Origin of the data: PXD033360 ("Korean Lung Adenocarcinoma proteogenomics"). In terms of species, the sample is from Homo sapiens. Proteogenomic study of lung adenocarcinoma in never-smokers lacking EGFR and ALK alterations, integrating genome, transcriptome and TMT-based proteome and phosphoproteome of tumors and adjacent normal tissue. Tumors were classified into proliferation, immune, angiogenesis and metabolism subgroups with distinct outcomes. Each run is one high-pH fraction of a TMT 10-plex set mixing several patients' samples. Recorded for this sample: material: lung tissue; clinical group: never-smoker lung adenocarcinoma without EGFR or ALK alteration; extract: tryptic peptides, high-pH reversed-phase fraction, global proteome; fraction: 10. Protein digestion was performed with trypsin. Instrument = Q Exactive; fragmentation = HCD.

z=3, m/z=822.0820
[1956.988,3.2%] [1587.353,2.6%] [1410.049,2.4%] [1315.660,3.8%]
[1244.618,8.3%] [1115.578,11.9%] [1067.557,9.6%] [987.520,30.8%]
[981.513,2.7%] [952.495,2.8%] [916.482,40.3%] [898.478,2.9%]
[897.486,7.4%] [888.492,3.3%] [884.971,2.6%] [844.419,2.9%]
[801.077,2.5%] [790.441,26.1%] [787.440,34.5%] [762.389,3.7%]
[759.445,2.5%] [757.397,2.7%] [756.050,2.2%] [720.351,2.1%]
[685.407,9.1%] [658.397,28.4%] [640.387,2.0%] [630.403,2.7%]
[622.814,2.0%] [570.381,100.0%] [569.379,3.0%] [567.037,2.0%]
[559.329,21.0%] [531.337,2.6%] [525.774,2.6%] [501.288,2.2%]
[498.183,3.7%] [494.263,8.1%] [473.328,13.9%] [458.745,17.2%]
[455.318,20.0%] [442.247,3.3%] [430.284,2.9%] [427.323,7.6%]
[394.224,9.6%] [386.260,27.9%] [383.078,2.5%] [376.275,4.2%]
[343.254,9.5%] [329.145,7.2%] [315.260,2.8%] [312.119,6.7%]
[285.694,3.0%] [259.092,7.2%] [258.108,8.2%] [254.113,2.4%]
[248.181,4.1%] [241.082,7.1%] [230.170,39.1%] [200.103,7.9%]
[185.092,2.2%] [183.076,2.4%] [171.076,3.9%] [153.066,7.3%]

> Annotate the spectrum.
200.103	int. AQ
230.170	cleaved tag
241.082	int. EE-H2O
258.108	int. QE
259.092	int. EE
285.694	y3^2+
315.260	a1
329.145	int. EAQ
343.254	b1
430.284	b2
455.318	y2-H2O
473.328	y2
531.337	a3
559.329	b3
570.381	y3
630.403	a4
640.387	b4-H2O
658.397	b4
685.407	y4
759.445	a5
787.440	b5
888.492	a6
897.486	y6-H2O
898.478	b6-H2O
916.482	b6
987.520	b7
1115.578	b8
1244.618	b9
1315.660	b10

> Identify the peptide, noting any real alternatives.
#1 [+229.1629]-LSEVEEAQEASM[+15.9949]ETDPK[+229.1629]P [probable, 90%]

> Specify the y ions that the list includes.
y2, y3 and y4.

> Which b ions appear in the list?
b1, b2, b3, b4, b5, b6, b7, b8, b9 and b10.

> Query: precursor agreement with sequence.
The m/z calculates to 822.0770, so the error is +6.1 ppm.